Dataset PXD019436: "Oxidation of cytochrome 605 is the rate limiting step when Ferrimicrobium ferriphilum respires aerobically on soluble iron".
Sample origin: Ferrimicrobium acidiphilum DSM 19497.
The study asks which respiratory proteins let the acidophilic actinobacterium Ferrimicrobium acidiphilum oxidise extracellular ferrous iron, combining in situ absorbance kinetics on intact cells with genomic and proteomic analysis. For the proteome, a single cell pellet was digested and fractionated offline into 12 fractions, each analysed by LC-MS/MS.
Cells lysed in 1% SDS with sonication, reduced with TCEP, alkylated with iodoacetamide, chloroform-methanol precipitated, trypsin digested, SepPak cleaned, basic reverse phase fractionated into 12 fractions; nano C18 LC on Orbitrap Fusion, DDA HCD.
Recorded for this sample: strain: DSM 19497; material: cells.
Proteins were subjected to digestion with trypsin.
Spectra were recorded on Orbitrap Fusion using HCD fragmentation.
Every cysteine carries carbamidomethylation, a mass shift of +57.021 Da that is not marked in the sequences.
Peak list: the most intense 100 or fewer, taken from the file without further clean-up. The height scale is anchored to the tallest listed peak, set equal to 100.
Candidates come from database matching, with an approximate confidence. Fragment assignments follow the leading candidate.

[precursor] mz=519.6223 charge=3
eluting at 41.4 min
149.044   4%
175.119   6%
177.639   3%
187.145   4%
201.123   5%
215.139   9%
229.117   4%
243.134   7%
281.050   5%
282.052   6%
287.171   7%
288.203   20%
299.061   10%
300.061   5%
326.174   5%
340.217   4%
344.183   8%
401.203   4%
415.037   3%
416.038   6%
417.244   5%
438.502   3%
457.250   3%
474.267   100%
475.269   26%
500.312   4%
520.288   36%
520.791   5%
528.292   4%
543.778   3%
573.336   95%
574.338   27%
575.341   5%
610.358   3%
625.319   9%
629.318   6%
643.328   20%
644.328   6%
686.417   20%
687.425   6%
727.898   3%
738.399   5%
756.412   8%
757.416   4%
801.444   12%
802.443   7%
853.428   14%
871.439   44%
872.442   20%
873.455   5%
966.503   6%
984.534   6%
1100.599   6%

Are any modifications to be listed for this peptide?
No reportable modification.

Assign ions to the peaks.
mz,ion
175.119,y1
288.203,y2
417.244,y3
474.267,y4
573.336,y5
287.171,y5^2
686.417,y6
801.444,y7
1100.599,y10
243.134,b2
344.183,b3
643.328,b6
756.412,b7
871.439,b8
326.174,b3-H2O
625.319,b6-H2O
738.399,b7-H2O
853.428,b8-H2O
966.503,b9-H2O
215.139,a2
201.123,int. DL-CO
229.117,int. DL
401.203,int. TLAD
475.269,y4 isotope
574.338,y5 isotope
575.341,y5 2nd isotope
644.328,b6 isotope
687.425,y6 isotope
757.416,b7 isotope
802.443,y7 isotope
872.442,b8 isotope

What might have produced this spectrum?
LETLADLDIVGEIR (almost certain)

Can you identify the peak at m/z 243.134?
That's b2 at m/z 243.134, in other words the first 2 residues (LE), charge 1+.

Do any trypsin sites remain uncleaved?
No site was missed.

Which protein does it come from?
L-lysine--8-amino-7-oxononanoate transaminase (bioK1, A0A0D8FYE0), residues 355 to 368.

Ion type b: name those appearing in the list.
b2, b3, b6, b7 and b8.